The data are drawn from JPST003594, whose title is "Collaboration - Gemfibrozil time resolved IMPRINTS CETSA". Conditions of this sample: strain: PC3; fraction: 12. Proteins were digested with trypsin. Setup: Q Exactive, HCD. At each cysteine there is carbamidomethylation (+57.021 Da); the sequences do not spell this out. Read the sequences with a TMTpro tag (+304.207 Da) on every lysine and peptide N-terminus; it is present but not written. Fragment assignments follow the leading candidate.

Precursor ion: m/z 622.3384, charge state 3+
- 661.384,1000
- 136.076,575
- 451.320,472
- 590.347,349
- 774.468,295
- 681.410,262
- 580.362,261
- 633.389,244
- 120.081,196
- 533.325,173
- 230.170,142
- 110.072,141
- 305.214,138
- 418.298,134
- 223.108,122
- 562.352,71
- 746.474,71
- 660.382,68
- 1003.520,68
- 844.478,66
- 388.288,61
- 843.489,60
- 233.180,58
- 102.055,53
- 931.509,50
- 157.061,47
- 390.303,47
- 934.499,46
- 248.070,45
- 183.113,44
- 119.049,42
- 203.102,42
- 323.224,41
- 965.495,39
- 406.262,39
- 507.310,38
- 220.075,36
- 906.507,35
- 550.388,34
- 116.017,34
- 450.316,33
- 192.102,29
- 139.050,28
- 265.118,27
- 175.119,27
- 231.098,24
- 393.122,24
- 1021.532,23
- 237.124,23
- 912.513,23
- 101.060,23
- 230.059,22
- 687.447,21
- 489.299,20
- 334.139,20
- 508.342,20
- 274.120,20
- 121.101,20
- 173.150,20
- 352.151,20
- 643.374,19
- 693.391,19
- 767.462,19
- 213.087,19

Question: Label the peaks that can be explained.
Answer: 451.320 (y1); 580.362 (y2); 681.410 (y3); 844.478 (y4); 931.509 (y5); 418.298 (b1); 533.325 (b2); 590.347 (b3); 661.384 (b4); 774.468 (b5); 934.499 (b6); 1021.532 (b7); 643.374 (b4-H2O); 1003.520 (b7-H2O); 390.303 (a1); 562.352 (a3); 633.389 (a4); 746.474 (a5); 906.507 (a6); 203.102 (int(TE-CO)); 213.087 (int(TE-H2O)); 220.075 (int(CS-CO)); 230.059 (int(CS-H2O)); 231.098 (int(TE)); 237.124 (int(YT-CO)); 248.070 (int(CS)); 265.118 (int(YT)); 274.120 (int(LC)); 334.139 (int(SYT-H2O)); 352.151 (int(SYT)); 102.055 (imm E); 136.076 (imm Y); 305.214 (tag ion)

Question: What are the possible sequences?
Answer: LDGALCSYTEK (confidence 99%)

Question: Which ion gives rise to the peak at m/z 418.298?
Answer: The ion at m/z 418.298 is b1, corresponding to the first residue (L), charge 1+.

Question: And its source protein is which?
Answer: Uridine phosphorylase 1 (UPP1, Q16831), residues 220 to 230.